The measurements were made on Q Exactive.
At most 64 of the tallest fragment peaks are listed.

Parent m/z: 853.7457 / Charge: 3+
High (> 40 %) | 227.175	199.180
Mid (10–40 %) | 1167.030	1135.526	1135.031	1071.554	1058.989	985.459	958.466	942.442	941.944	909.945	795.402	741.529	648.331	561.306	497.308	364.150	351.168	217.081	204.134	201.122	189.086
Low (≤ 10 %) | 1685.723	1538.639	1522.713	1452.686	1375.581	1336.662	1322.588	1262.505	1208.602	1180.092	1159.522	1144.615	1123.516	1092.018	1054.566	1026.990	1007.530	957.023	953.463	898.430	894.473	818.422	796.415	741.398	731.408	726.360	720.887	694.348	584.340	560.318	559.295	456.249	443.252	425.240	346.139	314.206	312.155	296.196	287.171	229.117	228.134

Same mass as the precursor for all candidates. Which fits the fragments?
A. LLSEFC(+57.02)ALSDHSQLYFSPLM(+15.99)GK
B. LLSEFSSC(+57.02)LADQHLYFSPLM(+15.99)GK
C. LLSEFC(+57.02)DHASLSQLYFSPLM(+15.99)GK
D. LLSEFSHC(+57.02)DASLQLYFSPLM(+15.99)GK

Option B.

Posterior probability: 99%
Annotated peaks:
- int. SE-CO, 189.086
- a2, 199.180
- int. LS, 201.122
- y2, 204.134
- int. SE, 217.081
- b2, 227.175
- y3-CH4SO, 287.171
- b3-H2O, 296.196
- b3, 314.206
- int. SEF-H2O, 346.139
- y3, 351.168
- int. SEF, 364.150
- b4-H2O, 425.240
- b4, 443.252
- y5-CH4SO, 497.308
- y5, 561.306
- y6-CH4SO, 584.340
- y6, 648.331
- y12-CH4SO 2+, 694.348
- y12 2+, 726.360
- y7-CH4SO, 731.408
- y7, 795.402
- y7 13C, 796.415
- y14 2+, 818.422
- y8-CH4SO, 894.473
- y15 2+, 898.430
- y16-CH4SO 2+, 909.945
- y16 2+, 941.944
- y16 2+ 13C, 942.442
- y17-CH4SO 2+, 953.463
- y8, 958.466
- y17 2+, 985.459
- y18-CH4SO 2+, 1026.990
- y18 2+, 1058.989
- y9, 1071.554
- y19 2+, 1123.516
- y20-CH4SO 2+, 1135.031
- y20-CH4SO 2+ 13C, 1135.526
- y10-CH4SO, 1144.615
- y20 2+, 1167.030
- y10, 1208.602
- y11, 1336.662
- y13, 1522.713